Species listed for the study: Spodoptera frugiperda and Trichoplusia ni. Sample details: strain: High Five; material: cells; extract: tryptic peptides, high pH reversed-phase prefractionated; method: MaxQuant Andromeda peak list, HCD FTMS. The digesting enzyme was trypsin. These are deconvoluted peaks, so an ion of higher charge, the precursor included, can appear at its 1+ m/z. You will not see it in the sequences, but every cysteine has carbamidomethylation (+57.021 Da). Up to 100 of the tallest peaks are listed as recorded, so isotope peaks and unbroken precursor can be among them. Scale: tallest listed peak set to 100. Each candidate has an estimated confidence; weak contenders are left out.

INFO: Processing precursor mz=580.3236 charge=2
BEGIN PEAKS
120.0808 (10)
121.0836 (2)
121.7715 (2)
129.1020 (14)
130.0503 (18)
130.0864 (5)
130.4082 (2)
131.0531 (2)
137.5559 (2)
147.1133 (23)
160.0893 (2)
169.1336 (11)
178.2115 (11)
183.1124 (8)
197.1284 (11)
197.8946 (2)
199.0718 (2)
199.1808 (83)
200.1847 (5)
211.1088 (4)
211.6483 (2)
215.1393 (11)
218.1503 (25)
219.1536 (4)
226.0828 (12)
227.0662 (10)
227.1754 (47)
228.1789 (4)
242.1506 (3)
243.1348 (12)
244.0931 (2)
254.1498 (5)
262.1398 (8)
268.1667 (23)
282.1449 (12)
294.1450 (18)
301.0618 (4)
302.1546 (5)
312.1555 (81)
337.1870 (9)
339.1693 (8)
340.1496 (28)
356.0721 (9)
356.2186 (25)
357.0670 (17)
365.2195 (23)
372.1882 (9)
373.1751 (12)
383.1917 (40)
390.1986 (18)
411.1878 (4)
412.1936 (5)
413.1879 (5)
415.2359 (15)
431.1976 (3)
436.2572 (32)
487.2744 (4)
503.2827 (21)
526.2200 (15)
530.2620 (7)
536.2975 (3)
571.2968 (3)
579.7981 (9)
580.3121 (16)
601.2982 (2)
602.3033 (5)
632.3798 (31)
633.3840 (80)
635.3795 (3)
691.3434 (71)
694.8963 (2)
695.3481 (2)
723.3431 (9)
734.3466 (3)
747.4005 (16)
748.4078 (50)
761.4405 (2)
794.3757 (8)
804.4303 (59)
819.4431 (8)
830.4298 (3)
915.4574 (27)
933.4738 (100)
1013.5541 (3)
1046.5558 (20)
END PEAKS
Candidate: LLELGMIQDK (0.99)
Elemental formula: C51H90N12O16S
Calculated mass: 1158.6318 Da
Precursor error: +0.7 ppm
Cleavages seen: 8 of 9
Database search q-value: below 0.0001
Order not shown by the fragments: G5-M6
Ions assigned:
129.10: y_1-H2O
130.09: y_1-NH3
147.11: y_1
199.18: a_2
200.18: a_2+i
215.14: LE-CO internal
227.18: b_2
228.18: b_2+i
242.15: IQ internal
243.13: LE internal
244.09: QD internal
262.14: y_2
302.15: LGM internal
356.22: b_3
372.19: y_3-H2O
373.18: y_3-NH3
390.20: y_3
415.24: LGMI internal
431.20: ELGM internal
503.28: y_4
691.34: y_6
804.43: y_7
915.46: y_8-H2O
933.47: y_8
1046.56: y_9